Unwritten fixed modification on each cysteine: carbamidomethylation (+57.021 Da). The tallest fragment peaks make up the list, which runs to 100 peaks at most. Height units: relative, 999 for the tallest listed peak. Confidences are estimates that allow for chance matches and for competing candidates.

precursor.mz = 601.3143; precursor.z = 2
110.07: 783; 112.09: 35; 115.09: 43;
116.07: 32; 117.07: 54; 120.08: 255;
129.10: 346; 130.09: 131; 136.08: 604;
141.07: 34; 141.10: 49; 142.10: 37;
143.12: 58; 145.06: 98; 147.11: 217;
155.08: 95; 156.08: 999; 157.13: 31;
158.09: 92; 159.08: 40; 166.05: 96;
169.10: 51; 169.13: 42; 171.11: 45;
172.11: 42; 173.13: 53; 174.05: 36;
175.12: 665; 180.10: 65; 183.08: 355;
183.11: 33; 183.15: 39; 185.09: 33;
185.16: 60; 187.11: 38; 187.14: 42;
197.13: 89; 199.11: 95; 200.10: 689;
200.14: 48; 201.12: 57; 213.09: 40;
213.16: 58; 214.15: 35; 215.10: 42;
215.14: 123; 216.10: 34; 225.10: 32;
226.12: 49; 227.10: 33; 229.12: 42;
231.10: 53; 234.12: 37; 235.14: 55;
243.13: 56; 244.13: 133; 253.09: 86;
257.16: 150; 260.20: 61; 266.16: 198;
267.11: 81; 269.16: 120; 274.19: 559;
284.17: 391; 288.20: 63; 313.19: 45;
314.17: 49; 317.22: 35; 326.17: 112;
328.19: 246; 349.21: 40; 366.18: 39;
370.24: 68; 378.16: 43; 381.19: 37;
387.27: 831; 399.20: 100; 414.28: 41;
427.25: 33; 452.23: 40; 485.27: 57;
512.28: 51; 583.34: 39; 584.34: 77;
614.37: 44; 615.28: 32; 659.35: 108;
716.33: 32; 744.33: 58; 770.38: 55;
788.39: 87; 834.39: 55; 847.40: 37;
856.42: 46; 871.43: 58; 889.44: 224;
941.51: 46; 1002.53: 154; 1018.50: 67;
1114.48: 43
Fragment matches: {"147.11": "y1 +K", "284.17": "y2 +H", "399.20": "y3 +D", "512.28": "y4 +L", "659.35": "y5 +F", "788.39": "y6 +E", "889.44": "y7 +T", "1002.53": "y8 +L", "200.10": "b2 +AQ", "313.19": "b3 +L", "129.10": "y1-H2O", "130.09": "y1-NH3", "266.16": "y2-H2O", "381.19": "y3-H2O", "770.38": "y6-H2O", "871.43": "y7-H2O", "183.08": "b2-NH3", "172.11": "a2", "366.18": "LDH internal", "378.16": "TEF internal", "110.07": "H immonium", "120.08": "F immonium"}
Peptide call: AQLTEFLDHK, probability 99%
Modifications: none
Formula: C54H84N14O17
Cleavages seen: 8 of 9
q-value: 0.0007
Neutral mass: 1200.614 Da

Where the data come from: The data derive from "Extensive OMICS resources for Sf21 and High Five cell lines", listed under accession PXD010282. The study's record names Spodoptera frugiperda and Trichoplusia ni. Sample details: strain: Sf21; material: cells; extract: tryptic peptides, high pH reversed-phase prefractionated; method: MaxQuant Andromeda peak list, HCD FTMS. Peptides were generated by digestion with trypsin. Fragments with a clear isotope pattern were recalculated as singly charged ions.